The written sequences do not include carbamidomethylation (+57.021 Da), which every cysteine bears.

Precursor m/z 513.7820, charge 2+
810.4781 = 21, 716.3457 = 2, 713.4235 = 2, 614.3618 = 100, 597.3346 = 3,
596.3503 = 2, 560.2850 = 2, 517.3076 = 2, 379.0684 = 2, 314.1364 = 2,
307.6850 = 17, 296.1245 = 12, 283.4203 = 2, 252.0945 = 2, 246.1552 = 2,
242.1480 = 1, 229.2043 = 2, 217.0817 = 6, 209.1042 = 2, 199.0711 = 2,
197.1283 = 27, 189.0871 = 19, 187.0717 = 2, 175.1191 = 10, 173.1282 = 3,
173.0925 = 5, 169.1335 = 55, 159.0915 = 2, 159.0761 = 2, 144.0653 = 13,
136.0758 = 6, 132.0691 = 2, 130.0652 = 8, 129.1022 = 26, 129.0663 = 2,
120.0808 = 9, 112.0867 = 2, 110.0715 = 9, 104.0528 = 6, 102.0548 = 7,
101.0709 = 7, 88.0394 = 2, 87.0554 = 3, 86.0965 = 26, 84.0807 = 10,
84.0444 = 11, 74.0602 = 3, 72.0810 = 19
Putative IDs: {"DTPVPTQIR": "almost certain, 99%"}
Chemical formula: C44H75N13O15
Mass error: -1.1 ppm
Intensity explained: 73%
Backbone bonds with an ion: 5 of 8
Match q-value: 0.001
Source protein: Acetylcholine receptor subunit alpha-type des-2 (des-2, O76554)
Species: Caenorhabditis elegans
Residues whose order the peaks leave open: D1-T2, T6-I8
Peak labels: 175.1191 = y1, 517.3076 = y4, 614.3618 = y5, 307.6850 = y5²⁺, 713.4235 = y6, 810.4781 = y7, 217.0817 = b2, 314.1364 = b3, 596.3503 = y5-H2O, 597.3346 = y5-NH3, 199.0711 = b2-H2O, 296.1245 = b3-H2O, 88.0394 = a1, 189.0871 = a2, 169.1335 = internal-PV-CO, 197.1283 = internal-PV, 242.1480 = internal-QI, 72.0810 = imm. V, 74.0602 = imm. T, 84.0444 = imm. Q-NH3, 86.0965 = imm. L/I, 101.0709 = imm. Q, 112.0867 = imm. R-NH3

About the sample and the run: The sample originates from Caenorhabditis elegans. Sample conditions: material: whole animals, neuronal proteins labelled by TurboID; genotype: pkc-1(nj3) loss of function; pan-neuronal TurboID; time: young adult; extract: streptavidin-enriched proteins, total peptides. Protease: trypsin. Setup: Q Exactive HF, HCD.